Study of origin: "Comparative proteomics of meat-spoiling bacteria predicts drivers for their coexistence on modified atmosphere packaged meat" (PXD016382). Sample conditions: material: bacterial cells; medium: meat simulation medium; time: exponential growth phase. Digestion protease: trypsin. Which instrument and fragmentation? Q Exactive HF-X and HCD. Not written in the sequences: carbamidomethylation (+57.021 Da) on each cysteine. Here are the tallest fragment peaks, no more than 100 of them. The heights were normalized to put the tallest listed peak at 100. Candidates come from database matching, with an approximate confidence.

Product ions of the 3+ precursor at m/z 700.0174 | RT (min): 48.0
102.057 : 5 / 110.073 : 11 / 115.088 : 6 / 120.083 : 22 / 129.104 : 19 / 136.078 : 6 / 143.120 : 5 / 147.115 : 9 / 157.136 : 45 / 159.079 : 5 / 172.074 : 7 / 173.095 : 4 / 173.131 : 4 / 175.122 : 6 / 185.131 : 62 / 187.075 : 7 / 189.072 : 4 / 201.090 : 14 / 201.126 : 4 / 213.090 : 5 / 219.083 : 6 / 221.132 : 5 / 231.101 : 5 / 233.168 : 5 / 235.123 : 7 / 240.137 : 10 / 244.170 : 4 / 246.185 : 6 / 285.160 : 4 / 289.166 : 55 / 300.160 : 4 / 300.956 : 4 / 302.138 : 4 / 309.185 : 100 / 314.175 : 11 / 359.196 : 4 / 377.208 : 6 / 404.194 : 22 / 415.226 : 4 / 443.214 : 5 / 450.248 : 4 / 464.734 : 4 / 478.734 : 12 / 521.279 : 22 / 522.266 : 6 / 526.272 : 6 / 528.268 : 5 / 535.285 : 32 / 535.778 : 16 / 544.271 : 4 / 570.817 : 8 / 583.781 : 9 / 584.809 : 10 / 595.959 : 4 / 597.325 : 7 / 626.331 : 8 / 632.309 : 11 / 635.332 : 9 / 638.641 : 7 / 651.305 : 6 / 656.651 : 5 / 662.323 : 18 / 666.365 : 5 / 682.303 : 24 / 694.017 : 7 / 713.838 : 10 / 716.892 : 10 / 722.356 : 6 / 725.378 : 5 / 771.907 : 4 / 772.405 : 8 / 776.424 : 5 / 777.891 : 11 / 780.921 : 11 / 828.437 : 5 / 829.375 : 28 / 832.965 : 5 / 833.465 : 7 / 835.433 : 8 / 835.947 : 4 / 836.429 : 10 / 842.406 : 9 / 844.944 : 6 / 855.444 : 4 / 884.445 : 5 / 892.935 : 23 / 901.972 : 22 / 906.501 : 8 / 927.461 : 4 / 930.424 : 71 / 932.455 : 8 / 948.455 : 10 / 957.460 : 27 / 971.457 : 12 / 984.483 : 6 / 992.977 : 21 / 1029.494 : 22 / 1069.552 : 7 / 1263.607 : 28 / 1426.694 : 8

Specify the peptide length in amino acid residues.
It contains 18 residues.

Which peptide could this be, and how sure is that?
1. IAETEKYPHVTFFMN(deam)GGR | 99%

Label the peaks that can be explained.
y1 175.122 | y3 289.166 | y4 404.194 | y6 682.303 | y7 829.375 | y8 930.424 | y9 1029.494 | y10²⁺ 583.781 | y11 1263.607 | y11²⁺ 632.309 | y12 1426.694 | y12²⁺ 713.838 | y13²⁺ 777.891 | y14²⁺ 842.406 | y15²⁺ 892.935 | y16²⁺ 957.460 | y16³⁺ 638.641 | y17²⁺ 992.977 | y17³⁺ 662.323 | b2 185.131 | b3 314.175 | b4 415.226 | b5 544.271 | b7 835.433 | b9 1069.552 | b10²⁺ 584.809 | b11²⁺ 635.332 | y16-H2O²⁺ 948.455 | b9-H2O²⁺ 526.272 | b11-H2O²⁺ 626.331 | a2 157.136 | precursor-H2O³⁺ 694.017 | AE-CO internal 173.095 | VT-CO internal 173.131 | AE internal 201.090 | VT internal 201.126 | ET-H2O internal 213.090 | ET internal 231.101 | PH internal 235.123 | AET internal 302.138 | TEK internal 359.196 | imm(E) 102.057 | imm(H) 110.073 | imm(F) 120.083 | imm(Y) 136.078